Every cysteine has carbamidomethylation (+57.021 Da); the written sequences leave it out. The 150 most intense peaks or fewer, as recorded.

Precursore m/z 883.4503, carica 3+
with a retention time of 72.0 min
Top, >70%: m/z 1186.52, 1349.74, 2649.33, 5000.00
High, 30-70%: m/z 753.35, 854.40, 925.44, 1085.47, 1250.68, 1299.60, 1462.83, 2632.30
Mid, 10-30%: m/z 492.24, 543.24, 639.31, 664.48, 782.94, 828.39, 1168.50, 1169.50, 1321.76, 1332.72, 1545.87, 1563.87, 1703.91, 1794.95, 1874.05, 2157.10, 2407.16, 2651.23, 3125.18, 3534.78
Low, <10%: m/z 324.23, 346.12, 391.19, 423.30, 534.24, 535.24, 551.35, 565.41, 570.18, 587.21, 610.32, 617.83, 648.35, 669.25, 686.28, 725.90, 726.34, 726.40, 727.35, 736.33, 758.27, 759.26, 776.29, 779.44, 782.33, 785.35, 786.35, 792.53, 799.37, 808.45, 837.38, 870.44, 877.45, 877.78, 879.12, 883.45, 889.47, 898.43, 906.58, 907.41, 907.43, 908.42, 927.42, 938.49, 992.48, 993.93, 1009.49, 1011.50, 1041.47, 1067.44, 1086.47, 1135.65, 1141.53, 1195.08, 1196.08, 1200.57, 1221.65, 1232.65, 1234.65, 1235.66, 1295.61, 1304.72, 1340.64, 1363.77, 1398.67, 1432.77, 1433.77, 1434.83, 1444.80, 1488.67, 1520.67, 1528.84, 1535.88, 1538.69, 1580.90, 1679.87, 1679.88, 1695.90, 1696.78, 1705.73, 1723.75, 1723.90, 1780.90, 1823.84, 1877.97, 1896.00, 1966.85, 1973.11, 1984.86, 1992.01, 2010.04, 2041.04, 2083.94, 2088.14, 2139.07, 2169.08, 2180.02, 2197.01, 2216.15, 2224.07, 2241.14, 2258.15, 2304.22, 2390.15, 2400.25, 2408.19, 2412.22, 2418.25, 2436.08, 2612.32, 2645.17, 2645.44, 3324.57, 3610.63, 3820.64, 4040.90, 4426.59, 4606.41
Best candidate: KIPLLVQNNDDVITCATNFTSER (confident)
Chemical formula: C113H186N32O39S | Theoretical neutral mass: 2647.3276 Da | Precursor mass error: +0.6 ppm | Intensity explained: 59%
Peaks accounted for: 391.19 -> y3; 492.24 -> y4; 639.31 -> y5; 753.35 -> y6; 854.40 -> y7; 925.44 -> y8; 1085.47 -> y9; 543.24 -> y9++; 1186.52 -> y10; 1299.60 -> y11; 1398.67 -> y12; 1984.86 -> y17; 2083.94 -> y18; 2197.01 -> y19; 2407.16 -> y21; 565.41 -> b5; 664.48 -> b6; 792.53 -> b7; 906.58 -> b8; 1135.65 -> b10; 1250.68 -> b11; 1349.74 -> b12; 1462.83 -> b13; 1563.87 -> b14; 1723.90 -> b15; 1794.95 -> b16; 1896.00 -> b17; 2010.04 -> b18; 2157.10 -> b19; 2258.15 -> b20; 736.33 -> y6-NH3; 837.38 -> y7-NH3; 907.43 -> y8-H2O; 534.24 -> y9-H2O++; 1168.50 -> y10-H2O; 1966.85 -> y17-H2O; 2390.15 -> y21-NH3; 1195.08 -> y21-H2O++; 324.23 -> b6-NH3++; 1332.72 -> b12-NH3; 1545.87 -> b14-H2O; 889.47 -> b16-NH3++; 1877.97 -> b17-H2O; 1992.01 -> b18-H2O; 2241.14 -> b20-NH3; 1321.76 -> a12; 1434.83 -> a13; 1535.88 -> a14; 1695.90 -> a15; 877.45 -> p-H2O+++; 883.45 -> p+++; 423.30 -> PLLV internal; 551.35 -> PLLVQ internal; 877.78 -> p-H2O+++ M+1; 1086.47 -> y9 M+1; 1169.50 -> y10-H2O M+1
Likely co-fragmented peptide: SKPTPEYVFNCQSWVTSCVFSK, charge 3, m/z 884.41; its peaks: 727.35 -> y6; 828.39 -> y7; 1200.57 -> y10; 1488.67 -> y12; 1538.69 -> b13; 1823.84 -> b15

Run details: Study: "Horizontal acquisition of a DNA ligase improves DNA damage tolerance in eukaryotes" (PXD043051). The analysed material came from Adineta vaga. The sample: material: whole animal soluble protein extract. Peptides were produced with trypsin as the protease. MS used: timsTOF Pro.